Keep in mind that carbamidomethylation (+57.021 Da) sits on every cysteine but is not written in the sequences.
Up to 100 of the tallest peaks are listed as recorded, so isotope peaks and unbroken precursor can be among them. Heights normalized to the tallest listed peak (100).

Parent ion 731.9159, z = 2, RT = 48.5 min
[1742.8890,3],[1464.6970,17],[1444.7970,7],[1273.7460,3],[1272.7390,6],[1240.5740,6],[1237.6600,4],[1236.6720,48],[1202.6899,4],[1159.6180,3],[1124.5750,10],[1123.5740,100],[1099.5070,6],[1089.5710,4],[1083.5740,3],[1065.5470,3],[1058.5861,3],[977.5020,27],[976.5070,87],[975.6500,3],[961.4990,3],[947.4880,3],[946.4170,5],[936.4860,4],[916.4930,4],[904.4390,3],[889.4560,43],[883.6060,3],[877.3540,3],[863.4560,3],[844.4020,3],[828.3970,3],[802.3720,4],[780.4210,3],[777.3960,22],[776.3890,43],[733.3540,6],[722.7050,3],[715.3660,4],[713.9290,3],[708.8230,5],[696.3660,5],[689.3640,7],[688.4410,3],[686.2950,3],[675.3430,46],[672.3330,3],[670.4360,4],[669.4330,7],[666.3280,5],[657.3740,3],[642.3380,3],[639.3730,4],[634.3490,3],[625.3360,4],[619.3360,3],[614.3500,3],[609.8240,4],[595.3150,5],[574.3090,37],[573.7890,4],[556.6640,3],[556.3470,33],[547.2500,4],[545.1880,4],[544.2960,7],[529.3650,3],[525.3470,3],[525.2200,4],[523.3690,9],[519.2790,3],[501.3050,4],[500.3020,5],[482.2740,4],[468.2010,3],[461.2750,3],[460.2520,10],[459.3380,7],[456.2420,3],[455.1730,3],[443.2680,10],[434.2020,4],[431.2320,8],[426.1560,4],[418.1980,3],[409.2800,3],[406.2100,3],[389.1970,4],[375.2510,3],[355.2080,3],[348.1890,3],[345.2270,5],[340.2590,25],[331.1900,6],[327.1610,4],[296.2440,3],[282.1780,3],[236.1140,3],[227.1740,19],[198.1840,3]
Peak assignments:
227.1740,b2
340.2590,b3
345.2270,y3
348.1890,int(IFS)
460.2520,y4
461.2750,int(IIFS)
556.3470,b5-H2O
609.8240,y11-H2O++
669.4330,b6-H2O
670.4360,b6-H2O 13C
675.3430,y6
776.3890,y7
777.3960,y7 13C
976.5070,y9
977.5020,y9 13C
1123.5740,y10
1124.5750,y10 13C
1236.6720,y11
Top candidate: IIIFSITTNDIGR - secure, 99%
Mass error: -1.3 ppm
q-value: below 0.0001
Source protein: Hypothetical lipoprotein (Fjoh_1351, A5FK82)
Position in protein: 113-125
Neutral mass: 1461.817 Da

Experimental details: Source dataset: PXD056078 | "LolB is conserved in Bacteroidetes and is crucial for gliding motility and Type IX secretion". The sample was taken from Flavobacterium johnsoniae. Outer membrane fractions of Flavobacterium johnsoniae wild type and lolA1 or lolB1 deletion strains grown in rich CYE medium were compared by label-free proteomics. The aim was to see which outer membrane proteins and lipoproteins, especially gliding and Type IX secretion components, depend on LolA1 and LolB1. Proteolysis: trypsin. Analysis was carried out on timsTOF Pro.